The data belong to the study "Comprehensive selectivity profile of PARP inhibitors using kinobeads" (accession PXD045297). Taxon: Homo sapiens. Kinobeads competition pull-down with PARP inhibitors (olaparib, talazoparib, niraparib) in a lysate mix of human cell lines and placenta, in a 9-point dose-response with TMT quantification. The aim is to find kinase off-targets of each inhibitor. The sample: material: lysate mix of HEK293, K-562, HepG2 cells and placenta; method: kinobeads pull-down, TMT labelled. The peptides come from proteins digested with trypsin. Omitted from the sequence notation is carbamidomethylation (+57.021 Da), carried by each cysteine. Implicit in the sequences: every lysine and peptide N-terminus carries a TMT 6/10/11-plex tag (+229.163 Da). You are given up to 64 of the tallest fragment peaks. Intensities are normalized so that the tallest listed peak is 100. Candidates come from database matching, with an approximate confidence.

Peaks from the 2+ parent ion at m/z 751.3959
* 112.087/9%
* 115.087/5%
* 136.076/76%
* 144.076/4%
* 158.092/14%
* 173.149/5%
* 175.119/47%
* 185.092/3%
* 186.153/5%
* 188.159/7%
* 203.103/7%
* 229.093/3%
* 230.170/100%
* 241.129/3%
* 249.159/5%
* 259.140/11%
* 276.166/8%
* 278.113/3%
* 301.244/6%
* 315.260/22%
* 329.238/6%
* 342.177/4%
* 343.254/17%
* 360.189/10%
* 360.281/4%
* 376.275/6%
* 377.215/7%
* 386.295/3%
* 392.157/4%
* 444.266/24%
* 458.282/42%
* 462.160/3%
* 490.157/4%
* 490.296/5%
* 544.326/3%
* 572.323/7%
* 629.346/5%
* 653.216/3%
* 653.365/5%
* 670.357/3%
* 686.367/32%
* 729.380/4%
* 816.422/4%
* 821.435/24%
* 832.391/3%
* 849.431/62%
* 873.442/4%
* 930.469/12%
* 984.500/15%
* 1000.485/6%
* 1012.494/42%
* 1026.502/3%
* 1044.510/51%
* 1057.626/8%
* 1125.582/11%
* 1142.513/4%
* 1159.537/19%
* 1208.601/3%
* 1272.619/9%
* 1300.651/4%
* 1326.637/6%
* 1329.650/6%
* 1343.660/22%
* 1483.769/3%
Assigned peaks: 230.170 (cleaved tag), 136.076 (imm Y), 849.431 (b6), 1044.510 (y9), 175.119 (y1), 458.282 (b2), 1012.494 (b7), 686.367 (b5), 821.435 (a6), 315.260 (a1), 1159.537 (y10), 343.254 (b1), 984.500 (a7), 158.092 (y1-NH3), 930.469 (y8), 259.140 (y2-NH3), 1125.582 (b8), 360.189 (y3-NH3), 112.087 (imm R-NH3), 276.166 (y2), 377.215 (y3), 203.103 (int(TT)), 572.323 (b3), 629.346 (b4), 490.296 (y4), 653.365 (y5), 816.422 (y6), 873.442 (y7), 392.157 (int(NGGY)), 1142.513 (y10-NH3), 229.093 (int(NGG)), 1026.502 (y9-H2O), 278.113 (int(GGY)), 544.326 (a3), 185.092 (int(TT-H2O))
Interpretation: LDNGGYYITTR
Estimated probability: 99%
Elemental formula: C64[13C]4H105N16[15N]O21
Mass error: -0.2 ppm
Share of listed intensity explained: 80%
Cleavages seen: 10 of 10
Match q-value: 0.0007
Observed mass: 1500.777 Da
Residues the ladder does not order: none